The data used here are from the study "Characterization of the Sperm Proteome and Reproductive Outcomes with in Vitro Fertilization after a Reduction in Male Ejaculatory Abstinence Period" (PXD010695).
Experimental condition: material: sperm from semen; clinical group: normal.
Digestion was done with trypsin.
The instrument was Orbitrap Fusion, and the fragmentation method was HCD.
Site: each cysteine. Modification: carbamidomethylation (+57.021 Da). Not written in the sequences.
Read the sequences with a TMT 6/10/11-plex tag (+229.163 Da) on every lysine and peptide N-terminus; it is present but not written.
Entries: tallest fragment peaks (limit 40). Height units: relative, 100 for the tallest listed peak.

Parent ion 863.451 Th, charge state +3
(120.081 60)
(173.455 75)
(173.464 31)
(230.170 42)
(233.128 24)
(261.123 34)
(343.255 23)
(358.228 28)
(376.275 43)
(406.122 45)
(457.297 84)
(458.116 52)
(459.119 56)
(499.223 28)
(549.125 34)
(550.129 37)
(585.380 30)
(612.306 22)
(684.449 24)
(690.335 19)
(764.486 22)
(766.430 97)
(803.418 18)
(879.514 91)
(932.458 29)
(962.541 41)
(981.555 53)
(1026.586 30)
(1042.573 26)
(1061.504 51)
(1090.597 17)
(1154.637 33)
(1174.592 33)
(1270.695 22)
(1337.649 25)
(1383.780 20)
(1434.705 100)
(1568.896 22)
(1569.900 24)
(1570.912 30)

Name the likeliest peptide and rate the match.
QVPPDLFQPYIEEICQNLR [99%]

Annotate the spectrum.
  120.081 F immonium
  230.170 tag ion
  233.128 internal PY-CO
  261.123 internal PY
  358.228 b1
  457.297 b2
  690.335 y5
  766.430 b5
  803.418 y6
  879.514 b6
  932.458 y7
  1026.586 b7
  1061.504 y8
  1154.637 b8
  1174.592 y9
  1337.649 y10
  1434.705 y11